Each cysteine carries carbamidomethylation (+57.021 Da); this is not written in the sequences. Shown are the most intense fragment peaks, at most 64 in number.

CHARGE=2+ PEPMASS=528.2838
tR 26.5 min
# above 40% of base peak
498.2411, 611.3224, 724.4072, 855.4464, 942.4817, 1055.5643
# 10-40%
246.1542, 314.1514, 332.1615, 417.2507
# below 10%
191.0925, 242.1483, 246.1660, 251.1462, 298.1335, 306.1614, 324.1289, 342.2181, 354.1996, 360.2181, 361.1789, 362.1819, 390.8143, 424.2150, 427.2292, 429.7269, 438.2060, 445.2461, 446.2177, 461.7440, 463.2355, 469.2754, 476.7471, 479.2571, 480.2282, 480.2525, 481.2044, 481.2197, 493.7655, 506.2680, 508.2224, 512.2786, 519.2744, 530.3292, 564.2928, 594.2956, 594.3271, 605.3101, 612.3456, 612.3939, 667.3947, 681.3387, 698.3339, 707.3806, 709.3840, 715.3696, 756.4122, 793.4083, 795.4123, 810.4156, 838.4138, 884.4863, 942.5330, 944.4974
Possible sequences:
1) LSMLLHDAR, 99%
PTMs: none
Calculated monoisotopic mass: 1054.5593 Da
Error: -6.0 ppm
Cleavages seen: 7 of 8
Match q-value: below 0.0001
Peptide ends: one end was not made by the enzyme
Residues whose order the peaks leave open: A8-R9
Ion assignments: [(246.1542, "y2+"), (361.1789, "y3+"), (498.2411, "y4+"), (611.3224, "y5+"), (306.1614, "y5++"), (724.4072, "y6+"), (855.4464, "y7+"), (942.4817, "y8+"), (332.1615, "b3+"), (445.2461, "b4+"), (810.4156, "b7+"), (480.2282, "y4-H2O+"), (481.2197, "y4-NH3+"), (594.2956, "y5-NH3+"), (707.3806, "y6-NH3+"), (354.1996, "y6-NH3++"), (838.4138, "y7-NH3+"), (463.2355, "y8-NH3++"), (314.1514, "b3-H2O+"), (427.2292, "b4-H2O+"), (417.2507, "a4+"), (519.2744, "precursor-H2O++"), (1055.5643, "precursor+"), (324.1289, "HDA internal"), (479.2571, "LLHD internal")]

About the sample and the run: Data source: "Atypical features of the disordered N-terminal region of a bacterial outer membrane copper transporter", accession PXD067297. This sample is of Caulobacter vibrioides NA1000 origin. The sample: strain: NA1000; medium: PYE. Peptides were produced with trypsin as the protease. The mass spectrometer was timsTOF Pro.